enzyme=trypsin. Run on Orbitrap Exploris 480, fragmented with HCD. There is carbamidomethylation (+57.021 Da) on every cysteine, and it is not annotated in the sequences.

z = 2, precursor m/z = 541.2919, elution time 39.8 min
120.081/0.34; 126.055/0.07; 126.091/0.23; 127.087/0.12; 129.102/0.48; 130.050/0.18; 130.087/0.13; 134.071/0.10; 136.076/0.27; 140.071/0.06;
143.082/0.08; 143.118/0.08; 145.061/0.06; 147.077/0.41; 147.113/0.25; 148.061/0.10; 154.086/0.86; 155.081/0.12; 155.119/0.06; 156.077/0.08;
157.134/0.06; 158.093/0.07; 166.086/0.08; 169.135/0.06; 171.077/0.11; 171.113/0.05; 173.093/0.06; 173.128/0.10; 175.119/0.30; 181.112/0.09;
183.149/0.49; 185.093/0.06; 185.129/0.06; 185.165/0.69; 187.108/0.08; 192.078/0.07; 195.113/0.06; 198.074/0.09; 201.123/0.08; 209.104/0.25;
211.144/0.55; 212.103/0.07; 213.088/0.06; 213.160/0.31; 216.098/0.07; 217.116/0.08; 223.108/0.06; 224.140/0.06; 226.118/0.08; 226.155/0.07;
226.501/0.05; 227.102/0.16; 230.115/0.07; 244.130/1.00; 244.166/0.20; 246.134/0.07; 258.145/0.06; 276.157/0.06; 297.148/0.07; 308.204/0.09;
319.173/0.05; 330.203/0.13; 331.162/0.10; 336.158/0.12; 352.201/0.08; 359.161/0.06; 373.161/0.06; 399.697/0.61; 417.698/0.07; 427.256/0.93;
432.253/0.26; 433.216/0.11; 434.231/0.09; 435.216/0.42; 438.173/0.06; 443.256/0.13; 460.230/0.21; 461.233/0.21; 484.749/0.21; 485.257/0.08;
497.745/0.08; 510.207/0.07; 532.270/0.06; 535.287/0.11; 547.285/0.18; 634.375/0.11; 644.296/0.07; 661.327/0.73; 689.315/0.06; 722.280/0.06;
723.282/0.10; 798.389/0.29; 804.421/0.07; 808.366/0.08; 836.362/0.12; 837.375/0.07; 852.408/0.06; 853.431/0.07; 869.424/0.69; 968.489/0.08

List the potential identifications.
IVAHNDLSGR, 0.99

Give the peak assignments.
158.09 is y1-NH3 | 175.12 is y1 | 185.17 is a2 | 213.16 is b2 | 258.15 is internal-LSG | 319.17 is y3 | 399.70 is y7++ | 432.25 is y4 | 435.22 is y8++ | 438.17 is internal-AHND | 484.75 is y9++ | 547.29 is y5 | 644.30 is y6-NH3 | 661.33 is y6 | 798.39 is y7 | 869.42 is y8 | 968.49 is y9

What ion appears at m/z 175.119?
m/z 175.119 is identified as y1, representing the last residue (R), charge 1+.